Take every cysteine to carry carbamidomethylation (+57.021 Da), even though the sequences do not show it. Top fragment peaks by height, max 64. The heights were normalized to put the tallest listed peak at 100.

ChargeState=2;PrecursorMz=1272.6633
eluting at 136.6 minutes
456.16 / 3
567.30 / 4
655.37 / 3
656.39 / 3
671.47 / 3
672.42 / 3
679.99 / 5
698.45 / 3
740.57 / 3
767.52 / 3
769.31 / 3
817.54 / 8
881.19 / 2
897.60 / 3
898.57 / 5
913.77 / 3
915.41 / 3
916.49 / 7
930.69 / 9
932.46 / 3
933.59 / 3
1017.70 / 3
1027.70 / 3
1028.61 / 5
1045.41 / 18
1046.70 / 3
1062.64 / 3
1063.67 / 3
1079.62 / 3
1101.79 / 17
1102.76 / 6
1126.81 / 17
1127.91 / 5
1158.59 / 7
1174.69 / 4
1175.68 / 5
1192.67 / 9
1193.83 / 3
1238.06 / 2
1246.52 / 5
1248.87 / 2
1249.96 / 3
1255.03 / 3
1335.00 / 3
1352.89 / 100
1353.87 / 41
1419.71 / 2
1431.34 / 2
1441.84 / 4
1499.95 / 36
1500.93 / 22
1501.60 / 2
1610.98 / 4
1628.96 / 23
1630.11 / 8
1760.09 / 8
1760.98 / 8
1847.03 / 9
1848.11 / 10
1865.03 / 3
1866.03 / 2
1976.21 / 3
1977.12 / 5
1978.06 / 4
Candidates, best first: {"NDIILESMEFPEPVIHLSVEPK(+8.01)": 0.99}
Mods: a heavy SILAC label on K22
Elemental formula: C109[13C]6H182N24[15N]2O36S
Intensity explained: 80%
Bonds covered: 12 of 21
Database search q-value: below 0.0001
Protein match: Elongation factor G (fusA, A6QEJ9)
Order not fixed by the main ion series: N1-I3, P11-E12, P13-V14, S18-K22
Assignments:
y5: 567.30
y7: 817.54
y8: 930.69
y10: 1126.81
y12: 1352.89
y13: 1499.95
y14: 1628.96
y15: 1760.09
y16: 1847.03
y17: 1976.21
y19 2+: 1101.79
b6: 698.45
b8: 916.49
b10: 1192.67
b16: 1865.03
b17: 1978.06
y14-H2O: 1610.98
b7-H2O: 767.52
b8-H2O: 898.57
b9-H2O: 1027.70
b9-NH3: 1028.61
b10-H2O: 1174.69
b10-NH3: 1175.68
a9: 1017.70
y18 2+ or b9: 1045.41
y10 M+1: 1127.91
b10 M+1: 1193.83
y12 M+1: 1353.87
y13 M+1: 1500.93
y14 M+1: 1630.11
y15 M+1: 1760.98
y16 M+1: 1848.11
b16 M+1: 1866.03

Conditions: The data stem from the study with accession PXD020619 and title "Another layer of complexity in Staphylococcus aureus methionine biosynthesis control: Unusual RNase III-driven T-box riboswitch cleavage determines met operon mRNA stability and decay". Taxon: Staphylococcus aureus subsp. aureus str. Newman. The peptides come from proteins digested with trypsin. Peptides were fragmented with CID. Expect fragment mass errors of up to 0.5 m/z.